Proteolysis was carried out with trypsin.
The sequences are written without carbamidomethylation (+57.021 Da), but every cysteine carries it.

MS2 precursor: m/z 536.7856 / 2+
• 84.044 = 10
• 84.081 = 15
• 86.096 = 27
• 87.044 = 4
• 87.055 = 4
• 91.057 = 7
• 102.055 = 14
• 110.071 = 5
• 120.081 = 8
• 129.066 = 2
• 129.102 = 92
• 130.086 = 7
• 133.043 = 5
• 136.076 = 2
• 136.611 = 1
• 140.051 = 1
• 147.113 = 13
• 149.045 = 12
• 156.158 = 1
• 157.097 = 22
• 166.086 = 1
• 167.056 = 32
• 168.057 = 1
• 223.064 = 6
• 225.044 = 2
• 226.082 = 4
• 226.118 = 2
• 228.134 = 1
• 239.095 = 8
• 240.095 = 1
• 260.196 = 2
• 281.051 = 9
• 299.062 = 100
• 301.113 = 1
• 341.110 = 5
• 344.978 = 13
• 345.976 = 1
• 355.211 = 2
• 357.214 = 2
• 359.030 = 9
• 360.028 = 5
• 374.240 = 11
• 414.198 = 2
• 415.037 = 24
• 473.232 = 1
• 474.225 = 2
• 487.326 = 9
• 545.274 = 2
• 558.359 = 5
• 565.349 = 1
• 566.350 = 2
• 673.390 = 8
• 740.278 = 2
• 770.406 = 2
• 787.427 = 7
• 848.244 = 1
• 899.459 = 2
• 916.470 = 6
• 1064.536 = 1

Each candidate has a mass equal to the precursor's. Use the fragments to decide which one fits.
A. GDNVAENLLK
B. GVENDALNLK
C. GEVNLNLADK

Answer: B

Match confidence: 99%
Annotation: 147.113 (y(1)); 260.196 (y(2)); 374.240 (y(3)); 487.326 (y(4)); 558.359 (y(5)); 673.390 (y(6)); 787.427 (y(7)); 916.470 (y(8)); 157.097 (b(2)); 130.086 (y(1)-NH3); 357.214 (y(3)-NH3); 770.406 (y(7)-NH3); 899.459 (y(8)-NH3); 129.102 (a(2)); 301.113 (internal-NDA); 414.198 (internal-NDAL); 84.044 (imm E-H2O); 84.081 (imm K-NH3); 86.096 (imm L/I); 87.055 (imm N); 102.055 (imm E)